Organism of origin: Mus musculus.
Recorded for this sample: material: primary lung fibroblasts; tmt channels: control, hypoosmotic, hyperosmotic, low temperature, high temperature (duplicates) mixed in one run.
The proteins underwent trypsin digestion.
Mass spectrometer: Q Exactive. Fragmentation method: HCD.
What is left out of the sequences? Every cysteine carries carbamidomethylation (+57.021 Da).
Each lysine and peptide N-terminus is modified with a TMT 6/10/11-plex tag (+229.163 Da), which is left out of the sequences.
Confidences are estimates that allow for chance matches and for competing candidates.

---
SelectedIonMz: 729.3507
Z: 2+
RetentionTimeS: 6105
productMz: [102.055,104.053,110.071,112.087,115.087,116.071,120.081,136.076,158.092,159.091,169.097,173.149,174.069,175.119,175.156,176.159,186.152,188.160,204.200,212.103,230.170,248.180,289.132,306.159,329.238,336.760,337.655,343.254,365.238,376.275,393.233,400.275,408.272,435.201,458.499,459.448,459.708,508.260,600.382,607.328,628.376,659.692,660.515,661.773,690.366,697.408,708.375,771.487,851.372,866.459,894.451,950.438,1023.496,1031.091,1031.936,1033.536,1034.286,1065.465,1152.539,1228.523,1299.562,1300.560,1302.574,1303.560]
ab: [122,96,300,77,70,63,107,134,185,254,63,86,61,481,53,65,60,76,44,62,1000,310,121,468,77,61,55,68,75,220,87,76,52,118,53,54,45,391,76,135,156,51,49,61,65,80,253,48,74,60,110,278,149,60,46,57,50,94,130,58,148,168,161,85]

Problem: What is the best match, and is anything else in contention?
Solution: YDVTWEEMR [99%]

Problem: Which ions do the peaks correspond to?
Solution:
175.119  y(1)
306.159  y(2)
435.201  y(3)
851.372  y(6)
950.438  y(7)
1065.465  y(8)
393.233  b(1)
508.260  b(2)
607.328  b(3)
708.375  b(4)
894.451  b(5)
1023.496  b(6)
1152.539  b(7)
158.092  y(1)-NH3
289.132  y(2)-NH3
690.366  b(4)-H2O
365.238  a(1)
866.459  a(5)
102.055  E immonium
104.053  M immonium
112.087  R-NH3 immonium
136.076  Y immonium
159.091  W immonium
230.170  cleaved tag

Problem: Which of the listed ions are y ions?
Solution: y1, y2, y3, y6, y7 and y8.